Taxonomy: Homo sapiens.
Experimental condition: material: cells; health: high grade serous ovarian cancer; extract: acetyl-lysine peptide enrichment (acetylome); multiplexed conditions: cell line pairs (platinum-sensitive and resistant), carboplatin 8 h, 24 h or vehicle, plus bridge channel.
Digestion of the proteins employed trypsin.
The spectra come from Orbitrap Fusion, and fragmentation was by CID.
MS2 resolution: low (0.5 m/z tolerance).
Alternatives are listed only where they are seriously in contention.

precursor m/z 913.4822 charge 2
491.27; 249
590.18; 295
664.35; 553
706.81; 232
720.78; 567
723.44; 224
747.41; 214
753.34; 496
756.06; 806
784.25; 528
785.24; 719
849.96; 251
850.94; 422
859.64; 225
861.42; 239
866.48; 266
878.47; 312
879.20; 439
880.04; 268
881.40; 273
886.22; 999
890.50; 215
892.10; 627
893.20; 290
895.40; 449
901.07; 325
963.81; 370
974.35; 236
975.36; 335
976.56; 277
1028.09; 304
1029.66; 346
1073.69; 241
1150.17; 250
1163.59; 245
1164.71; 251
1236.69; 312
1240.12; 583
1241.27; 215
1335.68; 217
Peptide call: (ac)-AQQAADK(ac)YLYVDK(tmt), 90%
Monoisotopic mass: 1824.9461 Da
Backbone bonds with an ion: 5 of 12
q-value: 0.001
From protein: Myosin-9 (MYH9, P35579)
Position in protein: 2-14
Protein's organism: Homo sapiens
Marked peaks: 491.27 -> y2, 590.18 -> y3, 753.34 -> y4, 866.48 -> y5, 1029.66 -> y6, 1073.69 -> b9, 1236.69 -> b10, 1335.68 -> b11